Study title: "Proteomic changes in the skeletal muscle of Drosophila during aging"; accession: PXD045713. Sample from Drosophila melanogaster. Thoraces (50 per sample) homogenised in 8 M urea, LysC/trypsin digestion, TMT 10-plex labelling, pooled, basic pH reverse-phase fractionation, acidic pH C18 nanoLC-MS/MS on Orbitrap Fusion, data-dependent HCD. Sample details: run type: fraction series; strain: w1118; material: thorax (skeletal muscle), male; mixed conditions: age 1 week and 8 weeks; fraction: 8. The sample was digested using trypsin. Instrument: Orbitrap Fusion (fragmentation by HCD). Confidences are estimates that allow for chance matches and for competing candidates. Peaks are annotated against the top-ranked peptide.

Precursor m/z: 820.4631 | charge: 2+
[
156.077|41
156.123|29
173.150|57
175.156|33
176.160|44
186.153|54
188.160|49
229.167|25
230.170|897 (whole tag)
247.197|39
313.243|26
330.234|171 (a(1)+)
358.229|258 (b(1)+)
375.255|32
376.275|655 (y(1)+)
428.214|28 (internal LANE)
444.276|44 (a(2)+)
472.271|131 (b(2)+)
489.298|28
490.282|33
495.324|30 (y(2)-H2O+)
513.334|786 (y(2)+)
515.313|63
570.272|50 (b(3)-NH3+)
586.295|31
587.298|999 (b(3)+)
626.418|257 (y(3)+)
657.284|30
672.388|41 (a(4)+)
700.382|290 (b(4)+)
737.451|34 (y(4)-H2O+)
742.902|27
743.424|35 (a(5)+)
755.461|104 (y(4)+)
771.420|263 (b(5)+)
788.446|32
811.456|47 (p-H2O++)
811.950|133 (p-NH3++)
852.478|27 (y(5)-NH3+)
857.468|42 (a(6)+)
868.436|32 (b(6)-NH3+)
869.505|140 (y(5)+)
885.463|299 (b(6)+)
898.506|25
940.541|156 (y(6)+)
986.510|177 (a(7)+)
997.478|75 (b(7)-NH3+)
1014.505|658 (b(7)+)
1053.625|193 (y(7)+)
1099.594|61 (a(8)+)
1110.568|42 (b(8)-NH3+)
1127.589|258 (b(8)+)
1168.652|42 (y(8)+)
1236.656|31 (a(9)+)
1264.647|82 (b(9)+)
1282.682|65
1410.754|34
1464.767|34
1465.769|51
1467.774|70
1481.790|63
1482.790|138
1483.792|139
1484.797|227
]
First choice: [+229.1629]-QNDLANEIHK[+229.1629]
Confidence: near certain
Calculated mass: 1638.9095 Da
Neutral mass: 1638.912 Da
Residues the ladder does not order: none